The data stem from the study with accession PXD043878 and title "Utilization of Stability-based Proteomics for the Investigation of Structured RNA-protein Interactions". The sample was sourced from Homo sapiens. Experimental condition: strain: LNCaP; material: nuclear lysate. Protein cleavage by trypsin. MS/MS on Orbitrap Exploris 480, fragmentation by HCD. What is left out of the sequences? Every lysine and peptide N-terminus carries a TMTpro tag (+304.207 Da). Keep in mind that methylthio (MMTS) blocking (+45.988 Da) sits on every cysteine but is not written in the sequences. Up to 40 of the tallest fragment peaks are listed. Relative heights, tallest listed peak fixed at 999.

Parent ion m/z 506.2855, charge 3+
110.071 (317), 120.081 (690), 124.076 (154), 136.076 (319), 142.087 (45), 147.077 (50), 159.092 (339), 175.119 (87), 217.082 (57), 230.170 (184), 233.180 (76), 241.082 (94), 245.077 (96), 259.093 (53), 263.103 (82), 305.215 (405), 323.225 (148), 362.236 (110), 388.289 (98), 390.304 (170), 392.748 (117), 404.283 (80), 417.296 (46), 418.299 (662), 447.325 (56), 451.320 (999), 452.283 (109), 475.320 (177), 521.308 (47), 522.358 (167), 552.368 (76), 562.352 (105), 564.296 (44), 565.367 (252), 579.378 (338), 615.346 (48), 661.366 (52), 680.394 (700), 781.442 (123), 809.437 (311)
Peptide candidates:
1) LFDEEGAK | 0.99
Mods: only the fixed ones
Monoisotopic mass: 1515.8430 Da
Precursor error: -5.5 ppm
Matched intensity: 66%
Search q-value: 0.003
Specificity: one end was not made by the enzyme
Peak assignments: 451.320 y1, 522.358 y2, 579.378 y3, 418.299 b1, 565.367 b2, 680.394 b3, 809.437 b4, 562.352 y3-NH3, 390.304 a1, 781.442 a4, 217.082 internal DE-CO, 241.082 internal EE-H2O, 245.077 internal DE, 259.093 internal EE, 263.103 internal FD, 120.081 imm F, 305.215 whole tag